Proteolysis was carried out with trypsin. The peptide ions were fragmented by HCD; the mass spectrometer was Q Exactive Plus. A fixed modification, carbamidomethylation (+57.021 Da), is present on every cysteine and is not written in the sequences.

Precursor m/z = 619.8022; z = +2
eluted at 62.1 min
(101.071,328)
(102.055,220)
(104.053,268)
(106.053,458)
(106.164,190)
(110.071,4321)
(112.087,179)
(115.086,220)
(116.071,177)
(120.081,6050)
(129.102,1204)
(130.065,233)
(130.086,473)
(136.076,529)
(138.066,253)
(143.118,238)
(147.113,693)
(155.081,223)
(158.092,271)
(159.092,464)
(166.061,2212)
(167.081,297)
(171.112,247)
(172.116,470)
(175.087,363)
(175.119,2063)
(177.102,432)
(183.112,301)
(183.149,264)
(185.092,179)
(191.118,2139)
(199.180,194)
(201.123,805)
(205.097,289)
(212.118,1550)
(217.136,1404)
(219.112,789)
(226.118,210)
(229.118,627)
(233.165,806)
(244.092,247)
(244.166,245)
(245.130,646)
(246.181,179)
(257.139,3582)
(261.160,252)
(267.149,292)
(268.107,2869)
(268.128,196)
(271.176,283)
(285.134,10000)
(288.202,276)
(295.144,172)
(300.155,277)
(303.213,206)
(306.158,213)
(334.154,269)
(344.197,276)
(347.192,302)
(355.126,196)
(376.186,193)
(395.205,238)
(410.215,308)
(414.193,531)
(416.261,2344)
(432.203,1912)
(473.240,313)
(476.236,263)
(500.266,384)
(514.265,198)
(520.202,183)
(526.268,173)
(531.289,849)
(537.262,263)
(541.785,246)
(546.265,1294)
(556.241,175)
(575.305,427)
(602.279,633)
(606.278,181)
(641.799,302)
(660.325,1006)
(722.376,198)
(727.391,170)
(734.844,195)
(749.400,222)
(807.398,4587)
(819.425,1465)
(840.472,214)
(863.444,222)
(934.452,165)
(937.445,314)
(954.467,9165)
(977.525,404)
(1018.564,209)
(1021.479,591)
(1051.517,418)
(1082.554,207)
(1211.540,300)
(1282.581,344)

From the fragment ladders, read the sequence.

The neutral mass of the precursor (m/z 619.8022, 2+) is 1237.590 Da.

The y ions, taken from the C-terminus, build up from water plus a proton (19.018):
y1 175.119: +156.101 = R
y2 288.202: +113.083 = L/I
y3 416.261: +128.059 = Q
y4 531.289: +115.028 = D
y5 660.325: +129.036 = E
y6 807.398: +147.073 = F
y7 954.467: +147.069 = F
Interval from the last y ion to the full peptide (MH+): 284.13 = perhaps F + H (order unknown)

Starting from a proton (1.007), the b series reads from the N-terminus:
b2 285.134: +284.127 = perhaps F + H (order unknown)
b3 432.203: +147.069 = F

Putting the steps together: {284.127}FFEDQLR. This is not a full sequence. L is written for L/I.

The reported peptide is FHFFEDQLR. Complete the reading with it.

284.127 Da is FH, whose residues add up to 284.127.
The whole peptide comes to 1237.588 Da, against 1237.590 measured.

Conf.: high
Explained peaks:
101.071: imm(Q)
102.055: imm(E)
110.071: imm(H)
112.087: imm(R-NH3)
120.081: imm(F)
158.092: y1-NH3
175.119: y1
244.092: internal-DQ
257.139: a2
267.149: internal-FF-CO
271.176: y2-NH3
285.134: b2
288.202: y2
295.144: internal-FF
414.193: b3-H2O
416.261: y3
432.203: b3
514.265: y4-NH3
520.202: internal-FEDQ
531.289: y4
537.262: y8-H2O++
546.265: y8++
660.325: y5
807.398: y6
937.445: y7-NH3
954.467: y7
Probably co-isolated: MLFWACSTNKPEGYR/3 at m/z 620.62, with b2 245.130, y3 395.205, y9 1051.517, y10 1211.540, y11 1282.581